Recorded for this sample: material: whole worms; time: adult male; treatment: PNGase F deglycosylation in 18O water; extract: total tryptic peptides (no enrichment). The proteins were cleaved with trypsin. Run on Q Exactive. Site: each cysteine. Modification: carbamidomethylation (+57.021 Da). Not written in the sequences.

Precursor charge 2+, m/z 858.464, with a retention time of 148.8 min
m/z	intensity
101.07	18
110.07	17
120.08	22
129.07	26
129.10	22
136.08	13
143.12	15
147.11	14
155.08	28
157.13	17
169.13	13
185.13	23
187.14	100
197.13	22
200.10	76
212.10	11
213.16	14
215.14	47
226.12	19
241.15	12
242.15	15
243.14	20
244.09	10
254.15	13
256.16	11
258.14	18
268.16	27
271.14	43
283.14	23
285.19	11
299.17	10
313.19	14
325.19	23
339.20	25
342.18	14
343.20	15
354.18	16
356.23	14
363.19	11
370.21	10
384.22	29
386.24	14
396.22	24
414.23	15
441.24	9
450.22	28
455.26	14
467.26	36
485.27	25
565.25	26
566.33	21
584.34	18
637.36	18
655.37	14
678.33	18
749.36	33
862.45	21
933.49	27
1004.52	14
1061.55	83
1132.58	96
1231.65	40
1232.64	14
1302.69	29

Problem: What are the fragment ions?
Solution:
y1 147.11
y3 363.19
y4 450.22
y5 565.25
y6 678.33
y7 749.36
y8 862.45
y9 933.49
y10 1004.52
y11 1061.55
y12 1132.58
y13 1231.65
y14 1302.69
b2 215.14
b4 343.20
b5 414.23
b6 485.27
b7 584.34
b8 655.37
y1-18 129.10
y2-18 258.14
b2-18 197.13
b3-18 268.16
b4-18 325.19
b5-18 396.22
b6-18 467.26
b7-18 566.33
b8-18 637.36
a2 187.14
a5 386.24
int(AG-28) 101.07
int(AG) 129.07
int(LA-28) 157.13
int(LA) 185.13
int(AGA) 200.10
int(LAG) 242.15
int(AAL) 256.16
int(AGAA) 271.14
int(GAAV) 299.17
int(LAGA) 313.19

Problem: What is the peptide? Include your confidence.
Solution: TLAGAAVAGAALAIDSSEK
Match confidence: 99%

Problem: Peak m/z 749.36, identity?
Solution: The annotation at m/z 749.36 is y7, which stands for the last 7 residues (AIDSSEK), charge 1+.